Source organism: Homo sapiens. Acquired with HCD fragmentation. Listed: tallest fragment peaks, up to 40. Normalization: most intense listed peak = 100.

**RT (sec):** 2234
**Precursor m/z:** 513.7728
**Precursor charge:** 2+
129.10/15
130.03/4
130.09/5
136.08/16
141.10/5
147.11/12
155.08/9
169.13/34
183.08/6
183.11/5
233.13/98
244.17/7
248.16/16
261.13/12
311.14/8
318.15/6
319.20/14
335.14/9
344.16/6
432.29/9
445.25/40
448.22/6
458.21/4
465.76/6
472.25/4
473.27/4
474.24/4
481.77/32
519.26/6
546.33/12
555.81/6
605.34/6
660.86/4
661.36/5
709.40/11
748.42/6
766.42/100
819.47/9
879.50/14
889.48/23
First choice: M[+15.9949]IGYNLATK, confident
Molecular formula: C45H75N11O14S; Monoisotopic mass: 1025.5216 Da; Precursor error: +9.2 ppm; Matched intensity: 64%; Cleavages seen: 8 of 8; Organism: Homo sapiens
Assigned peaks: 129.10: y1-H2O, 130.09: y1-NH3, 136.08: imm(Y), 147.11: y1, 233.13: a2, 248.16: y2, 261.13: b2, 318.15: b3, 319.20: y3, 335.14: internal-GYN, 432.29: y4, 448.22: internal-IGYN, 481.77: precursor-CH4SO^2, 546.33: y5, 709.40: y6, 766.42: y7, 879.50: y8